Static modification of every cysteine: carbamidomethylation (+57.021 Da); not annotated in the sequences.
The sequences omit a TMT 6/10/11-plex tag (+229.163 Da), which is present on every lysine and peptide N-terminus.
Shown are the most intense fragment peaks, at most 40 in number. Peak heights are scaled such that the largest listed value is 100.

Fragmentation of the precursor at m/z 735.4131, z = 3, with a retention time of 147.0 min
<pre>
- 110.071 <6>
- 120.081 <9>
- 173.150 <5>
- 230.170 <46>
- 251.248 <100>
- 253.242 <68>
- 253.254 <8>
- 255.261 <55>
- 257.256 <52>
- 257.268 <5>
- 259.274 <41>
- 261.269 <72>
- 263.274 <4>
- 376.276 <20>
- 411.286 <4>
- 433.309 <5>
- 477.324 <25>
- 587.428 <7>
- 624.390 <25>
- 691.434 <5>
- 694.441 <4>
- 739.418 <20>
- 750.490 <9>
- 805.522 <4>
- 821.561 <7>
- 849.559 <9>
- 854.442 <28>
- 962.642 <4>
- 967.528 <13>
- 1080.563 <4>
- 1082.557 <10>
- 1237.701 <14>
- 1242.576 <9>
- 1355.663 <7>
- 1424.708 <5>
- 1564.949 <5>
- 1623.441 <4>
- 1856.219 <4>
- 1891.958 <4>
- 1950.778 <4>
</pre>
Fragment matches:
120.08	imm(F)
230.17	intact tag
376.28	y1+
477.32	y2+
587.43	b1+
624.39	y3+
739.42	y4+
750.49	b2+
821.56	a3+
849.56	b3+
854.44	y5+
962.64	b4+
967.53	y6+
1082.56	y7+
1237.70	b6+
1242.58	y8+
1355.66	y9+
Assignment: KYVICDLDDFTK (very strong, 99%)
Elemental formula: C92[13C]12H165N18[15N]3O28S
Cleavages seen: 11 of 11
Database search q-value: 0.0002

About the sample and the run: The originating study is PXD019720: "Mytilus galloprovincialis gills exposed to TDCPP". Sample: Mytilus galloprovincialis. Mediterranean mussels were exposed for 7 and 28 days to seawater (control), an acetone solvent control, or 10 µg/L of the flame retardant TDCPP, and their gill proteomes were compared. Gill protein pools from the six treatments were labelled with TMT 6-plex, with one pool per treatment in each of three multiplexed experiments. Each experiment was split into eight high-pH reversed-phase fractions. Recorded for this sample: run type: fraction series; material: gills; mixed conditions: control, solvent control (acetone) and TDCPP 10 µg/L at 7 and 28 days; extract: high pH reversed-phase peptide fraction; fraction: fraction 6. For digestion, trypsin was used. The experiment used LTQ Orbitrap Elite as its mass spectrometer.